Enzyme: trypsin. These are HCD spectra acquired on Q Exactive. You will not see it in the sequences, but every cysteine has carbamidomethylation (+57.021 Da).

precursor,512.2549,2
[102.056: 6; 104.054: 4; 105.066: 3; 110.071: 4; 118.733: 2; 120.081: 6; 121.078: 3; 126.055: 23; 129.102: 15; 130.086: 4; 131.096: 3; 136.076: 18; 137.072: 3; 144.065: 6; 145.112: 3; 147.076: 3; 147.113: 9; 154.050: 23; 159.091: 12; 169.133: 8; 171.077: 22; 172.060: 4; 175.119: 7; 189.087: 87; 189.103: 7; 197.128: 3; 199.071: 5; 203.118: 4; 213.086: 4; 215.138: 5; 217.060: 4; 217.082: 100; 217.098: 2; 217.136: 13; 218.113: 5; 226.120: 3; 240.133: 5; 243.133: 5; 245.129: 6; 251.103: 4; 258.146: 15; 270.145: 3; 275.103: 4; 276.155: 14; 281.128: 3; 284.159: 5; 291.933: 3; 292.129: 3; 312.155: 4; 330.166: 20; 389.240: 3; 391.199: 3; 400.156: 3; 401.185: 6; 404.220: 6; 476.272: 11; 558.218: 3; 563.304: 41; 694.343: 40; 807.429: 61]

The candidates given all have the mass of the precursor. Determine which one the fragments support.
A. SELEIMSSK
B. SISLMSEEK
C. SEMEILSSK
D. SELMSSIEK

Best fit: D
Looking at matched b and y ions, we get 6 for A, 2 for B, 4 for C and 10 for D.

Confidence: 0.99
Peak identities: Imm-E 102.056 | Imm-M 104.054 | y1-H2O 129.102 | y1-NH3 130.086 | y1 147.113 | a2 189.087 | b2-H2O 199.071 | internal EL-CO 215.138 | b2 217.082 | internal LM-CO 217.136 | internal EL 243.133 | internal LM 245.129 | y2-H2O 258.146 | y2 276.155 | b3-H2O 312.155 | b3 330.166 | y3 389.240 | y7(2+) 404.220 | y4 476.272 | y5 563.304 | y6 694.343 | y7 807.429